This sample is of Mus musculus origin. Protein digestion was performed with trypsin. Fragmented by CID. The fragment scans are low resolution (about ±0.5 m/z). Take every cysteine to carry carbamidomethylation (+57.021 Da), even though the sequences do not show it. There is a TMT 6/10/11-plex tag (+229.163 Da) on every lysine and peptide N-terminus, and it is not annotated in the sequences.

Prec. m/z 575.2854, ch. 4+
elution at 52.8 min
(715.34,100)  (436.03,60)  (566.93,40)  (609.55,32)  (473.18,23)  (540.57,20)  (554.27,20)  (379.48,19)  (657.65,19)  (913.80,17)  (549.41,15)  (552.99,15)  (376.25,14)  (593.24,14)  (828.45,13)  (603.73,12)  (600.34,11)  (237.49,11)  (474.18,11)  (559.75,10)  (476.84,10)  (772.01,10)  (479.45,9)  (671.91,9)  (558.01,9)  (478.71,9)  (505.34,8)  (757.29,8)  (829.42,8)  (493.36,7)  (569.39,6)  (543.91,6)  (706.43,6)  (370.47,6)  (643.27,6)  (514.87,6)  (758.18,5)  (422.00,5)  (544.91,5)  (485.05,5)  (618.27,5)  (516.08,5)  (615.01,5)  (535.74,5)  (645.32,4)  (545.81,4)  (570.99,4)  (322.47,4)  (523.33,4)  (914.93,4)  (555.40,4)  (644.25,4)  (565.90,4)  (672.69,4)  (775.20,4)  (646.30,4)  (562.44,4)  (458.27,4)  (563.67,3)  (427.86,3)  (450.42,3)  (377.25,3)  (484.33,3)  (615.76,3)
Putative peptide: NNGQNLDEDLGHCEPK, very strong
Molecular formula: C89[13C]8H154N26[15N]2O34S
Monoisotopic mass: 2297.1112 Da
Precursor error: +0.6 ppm
Explained intensity: 33%
Cleavages seen: 9 of 15
Protein match: GrpE protein homolog 1, mitochondrial (Grpel1, Q99LP6)
Measured neutral mass: 2297.112 Da
Residues the ladder does not order: N1-N2, G3-Q4, D9-L10, G11-E14
Assignments: 376.25 = y1, 473.18 = y2, 237.49 = y2²⁺, 478.71 = y6²⁺, 593.24 = y8²⁺, 657.65 = y9²⁺, 828.45 = y12²⁺, 552.99 = y12³⁺, 458.27 = b2, 643.27 = b4, 757.29 = b5, 436.03 = b6²⁺, 558.01 = b8²⁺, 671.91 = b10²⁺, 913.80 = b14²⁺, 377.25 = y1+i